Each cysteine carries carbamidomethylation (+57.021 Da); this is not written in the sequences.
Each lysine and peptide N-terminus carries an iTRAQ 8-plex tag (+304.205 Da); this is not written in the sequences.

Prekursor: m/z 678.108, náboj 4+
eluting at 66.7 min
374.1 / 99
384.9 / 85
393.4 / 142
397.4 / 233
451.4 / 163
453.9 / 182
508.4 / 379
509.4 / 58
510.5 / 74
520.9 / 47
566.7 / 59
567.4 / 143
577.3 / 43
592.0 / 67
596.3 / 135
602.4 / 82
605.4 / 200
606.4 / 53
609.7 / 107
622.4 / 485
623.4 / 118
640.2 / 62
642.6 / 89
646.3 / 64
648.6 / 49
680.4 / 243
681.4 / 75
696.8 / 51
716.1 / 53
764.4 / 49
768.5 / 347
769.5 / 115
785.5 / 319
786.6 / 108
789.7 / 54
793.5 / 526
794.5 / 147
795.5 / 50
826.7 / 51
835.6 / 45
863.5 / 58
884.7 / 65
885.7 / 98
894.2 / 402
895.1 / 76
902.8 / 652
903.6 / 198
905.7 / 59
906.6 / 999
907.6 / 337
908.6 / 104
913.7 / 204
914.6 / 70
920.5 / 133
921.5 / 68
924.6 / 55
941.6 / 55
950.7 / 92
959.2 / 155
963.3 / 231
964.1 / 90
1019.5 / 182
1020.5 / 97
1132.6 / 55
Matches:
* DM(ox)IILPEMVGSM(diox)VGVYNGK | uncertain, 45%
* DM(ox)IILPEM(diox)VGSMVGVYNGK | uncertain, 45%
Protein match: Small ribosomal subunit protein uS19 (Rps15, P62845); Protein positions: 82-100; Neutral mass: 2708.403 Da
Fragment annotation, assuming the first:
451.4  y1 +K
508.4  y2 +G
622.4  y3 +N
785.5  y4 +Y
393.4  y4^2+
941.6  y6 +GV
520.9  y7^2+ +V
602.4  y8^2+ +M(diox)
789.7  y12^2+
902.8  y14^2+ +PE
959.2  y15^2+ +L
567.4  b2 +DM(ox)
680.4  b3 +I
793.5  b4 +I
906.6  b5 +L
453.9  b5^2+
1132.6  b7 +PE
835.6  b12^2+
913.7  b14^2+ +VG
963.3  b15^2+ +V
605.4  y3-NH3
768.5  y4-NH3
924.6  y6-NH3
509.4  y2 isotope
606.4  y3-NH3 isotope
623.4  y3 isotope
681.4  b3 isotope
769.5  y4-NH3 isotope
786.6  y4 isotope
794.5  b4 isotope
907.6  b5 isotope

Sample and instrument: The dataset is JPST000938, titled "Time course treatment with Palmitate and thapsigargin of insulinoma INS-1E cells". The sample is from Rattus rattus. The sample: material: INS-1E insulinoma cells; strain: INS-1E. The peptides come from proteins digested with trypsin. The spectra come from LTQ Orbitrap Velos, and fragmentation was by CID. Fragments were measured at unit resolution, so match them within 0.5 m/z.